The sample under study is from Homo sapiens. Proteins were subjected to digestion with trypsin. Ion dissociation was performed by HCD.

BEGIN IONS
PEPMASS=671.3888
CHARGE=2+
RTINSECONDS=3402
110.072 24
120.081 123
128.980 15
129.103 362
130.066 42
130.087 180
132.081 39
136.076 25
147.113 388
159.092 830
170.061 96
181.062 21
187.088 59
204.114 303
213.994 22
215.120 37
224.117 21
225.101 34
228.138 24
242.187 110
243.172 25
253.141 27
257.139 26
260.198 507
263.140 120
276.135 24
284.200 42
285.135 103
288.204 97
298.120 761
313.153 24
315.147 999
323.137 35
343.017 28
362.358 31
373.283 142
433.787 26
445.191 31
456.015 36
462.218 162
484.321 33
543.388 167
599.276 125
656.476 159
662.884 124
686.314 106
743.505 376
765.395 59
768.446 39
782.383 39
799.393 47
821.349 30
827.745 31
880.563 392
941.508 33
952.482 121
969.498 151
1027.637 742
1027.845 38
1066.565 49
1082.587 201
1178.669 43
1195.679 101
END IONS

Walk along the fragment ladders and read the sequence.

Precursor: m/z 671.3888; charge: 2+; neutral mass: 1340.763 Da.

y ions: C-terminus first, starting mass water plus a proton (19.018):
y1 147.113: +128.095 = K
y2 260.198: +113.085 = L/I
y3 373.283: +113.085 = L/I
y5 543.388: +170.105 = possibly A + V, or G + L/I
y6 656.476: +113.088 = L/I
y7 743.505: +87.029 = S
y8 880.563: +137.058 = H
y9 1027.637: +147.074 = F
Subtracting the last y ion from MH+: 314.13 = possibly Q + W

b ladder from the N-terminus, baseline proton = 1.007:
b2 315.147: +314.140 = possibly Q + W
b3 462.218: +147.071 = F
b4 599.276: +137.058 = H
b5 686.314: +87.038 = S
b6 799.393: +113.079 = L/I
b8 969.498: +170.105 = possibly A + V, or G + L/I
b9 1082.587: +113.089 = L/I
b10 1195.679: +113.092 = L/I
From the last b ion to the whole peptide (MH+, less water): 128.08 = K

Together the steps give <gap 314.140>FHSL<gap 170.105>LLK, with each open stretch written as its mass. L stands for leucine or isoleucine, which have the same mass.

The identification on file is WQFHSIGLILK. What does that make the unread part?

WQ accounts for the 314.140 gap (calc. 314.138).
GL accounts for the 170.105 gap (calc. 170.106).
Peptide mass: 1340.760 Da (calculated).

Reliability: 0.99
Ions assigned:
* 315.147 = b2
* 159.092 = imm W
* 298.120 = b2-NH3
* 1027.637 = y9
* 260.198 = y2
* 880.563 = y8
* 147.113 = y1
* 743.505 = y7
* 129.103 = y1-H2O
* 1082.587 = b9
* 130.087 = y1-NH3
* 543.388 = y5
* 462.218 = b3
* 656.476 = y6
* 969.498 = b8
* 373.283 = y3
* 599.276 = b4
* 662.884 = parent-NH3^2
* 120.081 = imm F
* 952.482 = b8-NH3
* 242.187 = y2-H2O
* 686.314 = b5
* 285.135 = int FH
* 1195.679 = b10
* 799.393 = b6
* 284.200 = int IGL
* 225.101 = int HS
* 941.508 = a8
* 445.191 = b3-NH3
* 257.139 = int FH-CO
* 243.172 = y2-NH3
* 276.135 = int QF
* 110.072 = imm H